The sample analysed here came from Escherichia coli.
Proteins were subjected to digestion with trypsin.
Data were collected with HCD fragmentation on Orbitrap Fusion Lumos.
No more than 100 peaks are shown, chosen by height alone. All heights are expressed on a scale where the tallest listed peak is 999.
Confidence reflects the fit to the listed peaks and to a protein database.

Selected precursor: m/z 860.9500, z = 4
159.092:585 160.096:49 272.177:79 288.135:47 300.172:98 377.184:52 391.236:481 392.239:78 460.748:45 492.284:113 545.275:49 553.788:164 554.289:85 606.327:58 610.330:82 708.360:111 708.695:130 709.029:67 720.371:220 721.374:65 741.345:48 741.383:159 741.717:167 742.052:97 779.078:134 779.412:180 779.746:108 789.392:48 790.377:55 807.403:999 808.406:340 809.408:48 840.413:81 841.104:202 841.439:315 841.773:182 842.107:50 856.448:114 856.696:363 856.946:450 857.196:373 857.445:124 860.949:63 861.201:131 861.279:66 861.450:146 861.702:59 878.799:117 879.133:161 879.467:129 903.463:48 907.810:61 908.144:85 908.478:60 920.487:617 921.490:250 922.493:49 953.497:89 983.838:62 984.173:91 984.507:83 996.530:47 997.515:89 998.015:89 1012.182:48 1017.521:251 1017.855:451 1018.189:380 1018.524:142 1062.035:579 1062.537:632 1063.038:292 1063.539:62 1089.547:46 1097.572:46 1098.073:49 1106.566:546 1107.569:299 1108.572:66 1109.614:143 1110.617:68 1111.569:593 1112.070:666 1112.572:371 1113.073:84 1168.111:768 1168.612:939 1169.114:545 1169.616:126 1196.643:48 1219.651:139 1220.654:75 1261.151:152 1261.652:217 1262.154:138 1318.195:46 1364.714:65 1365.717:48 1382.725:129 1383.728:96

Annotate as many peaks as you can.
ion	m/z
y3	391.24
y4	492.28
y5	606.33
y6	720.37
y7	807.40
y8	920.49
y8(2+)	460.75
y9	1106.57
y9(2+)	553.79
y10	1219.65
y10(2+)	610.33
b4	377.18
b10	996.53
b11	1109.61
b12	1196.64
b13	1382.73
b19(2+)	997.52
b20(2+)	1062.04
b20(3+)	708.36
b21(2+)	1111.57
b21(3+)	741.38
b22(2+)	1168.11
b22(3+)	779.08
b23(2+)	1261.15
b23(3+)	841.10
b24(3+)	878.80
b25(3+)	907.81
b27(3+)	983.84
b28(3+)	1017.52
y7-18	789.39
y7-17	790.38
y8-17	903.46
y9-17	1089.55
y9-17(2+)	545.28
b3-18	288.14
b13-18	1364.71
precursor-18(4+)	856.45
precursor-17(4+)	856.70
precursor(4+)	860.95
LW-28 internal	272.18
LW internal	300.17
imm. W	159.09
imm. W isotope	160.10
y3 isotope	392.24
y9(2+) isotope	554.29
b20(3+) isotope	708.70
b20(3+) 2nd isotope	709.03
y6 isotope	721.37
b21(3+) isotope	741.72
b21(3+) 2nd isotope	742.05
b22(3+) isotope	779.41
b22(3+) 2nd isotope	779.75
y7 isotope	808.41
y7 2nd isotope	809.41
b23(3+) isotope	841.44
b23(3+) 2nd isotope	841.77
b23(3+) 3rd isotope	842.11
precursor-17(4+) isotope	856.95
precursor-17(4+) 2nd isotope	857.20
precursor-17(4+) 3rd isotope	857.45
precursor(4+) isotope	861.20
precursor(4+) 2nd isotope	861.45
precursor(4+) 3rd isotope	861.70
b24(3+) isotope	879.13
b24(3+) 2nd isotope	879.47
b25(3+) isotope	908.14
b25(3+) 2nd isotope	908.48
y8 isotope	921.49
y8 2nd isotope	922.49
b27(3+) isotope	984.17
b27(3+) 2nd isotope	984.51
b19(2+) isotope	998.02
b28(3+) isotope	1017.86
b28(3+) 2nd isotope	1018.19
b28(3+) 3rd isotope	1018.52
b20(2+) isotope	1062.54
b20(2+) 2nd isotope	1063.04
b20(2+) 3rd isotope	1063.54
y9 isotope	1107.57
y9 2nd isotope	1108.57
b11 isotope	1110.62
b21(2+) isotope	1112.07
b21(2+) 2nd isotope	1112.57
b21(2+) 3rd isotope	1113.07
b22(2+) isotope	1168.61
b22(2+) 2nd isotope	1169.11
b22(2+) 3rd isotope	1169.62
y10 isotope	1220.65
b23(2+) isotope	1261.65
b23(2+) 2nd isotope	1262.15
b13-18 isotope	1365.72
b13 isotope	1383.73

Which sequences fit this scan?
ASFALQGAHLLSWKPAGEEEVLWLSNNTPFK (99%)

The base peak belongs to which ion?
The peak at m/z 807.403 is the ion y7, which here means the last 7 residues (SNNTPFK), charge 1+.

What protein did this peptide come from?
Putative glucose-6-phosphate 1-epimerase (yeaD, P39173), residues 38 to 68.

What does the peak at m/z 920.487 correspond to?
At m/z 920.487: y8, corresponding to the last 8 residues (LSNNTPFK), charge 1+.